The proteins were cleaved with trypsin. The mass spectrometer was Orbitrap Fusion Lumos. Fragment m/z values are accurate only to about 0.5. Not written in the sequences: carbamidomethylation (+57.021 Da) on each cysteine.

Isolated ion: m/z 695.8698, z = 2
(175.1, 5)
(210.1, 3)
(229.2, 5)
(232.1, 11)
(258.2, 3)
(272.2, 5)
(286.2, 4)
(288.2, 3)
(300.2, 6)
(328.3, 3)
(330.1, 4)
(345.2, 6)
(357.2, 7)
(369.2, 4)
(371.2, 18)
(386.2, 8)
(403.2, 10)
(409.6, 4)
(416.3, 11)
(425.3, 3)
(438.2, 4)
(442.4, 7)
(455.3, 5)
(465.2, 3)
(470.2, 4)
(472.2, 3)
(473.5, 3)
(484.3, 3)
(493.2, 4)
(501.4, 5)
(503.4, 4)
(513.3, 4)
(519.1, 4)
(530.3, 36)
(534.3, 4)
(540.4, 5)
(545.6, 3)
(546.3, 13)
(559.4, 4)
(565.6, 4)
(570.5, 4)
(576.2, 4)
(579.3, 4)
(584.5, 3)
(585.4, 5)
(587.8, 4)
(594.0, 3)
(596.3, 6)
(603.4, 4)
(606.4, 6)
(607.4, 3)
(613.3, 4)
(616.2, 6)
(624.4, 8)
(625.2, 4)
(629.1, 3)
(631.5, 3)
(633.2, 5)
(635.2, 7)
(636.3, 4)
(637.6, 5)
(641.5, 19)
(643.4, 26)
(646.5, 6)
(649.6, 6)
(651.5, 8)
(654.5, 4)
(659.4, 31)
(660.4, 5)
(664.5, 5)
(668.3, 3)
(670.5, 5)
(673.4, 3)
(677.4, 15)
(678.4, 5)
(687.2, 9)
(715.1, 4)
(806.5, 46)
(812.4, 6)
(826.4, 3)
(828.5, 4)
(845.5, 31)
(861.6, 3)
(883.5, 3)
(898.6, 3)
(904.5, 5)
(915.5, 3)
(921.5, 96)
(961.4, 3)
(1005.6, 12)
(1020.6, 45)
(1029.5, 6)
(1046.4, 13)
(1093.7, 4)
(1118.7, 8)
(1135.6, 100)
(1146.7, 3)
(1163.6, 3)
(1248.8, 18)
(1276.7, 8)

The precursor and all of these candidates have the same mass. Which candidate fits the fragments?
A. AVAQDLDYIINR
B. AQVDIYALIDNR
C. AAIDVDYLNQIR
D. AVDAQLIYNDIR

C, that is, AAIDVDYLNQIR.

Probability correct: 0.99
Labelled peaks: y1 175.1, y2 288.2, b4 371.2, y3 416.3, a5 442.4, b5 470.2, y4-NH3 513.3, y4 530.3, b6 585.4, y5 643.4, p-H2O²⁺ 687.2, y6 806.5, b8 861.6, y7-NH3 904.5, y7 921.5, y8 1020.6, y9 1135.6, y10 1248.8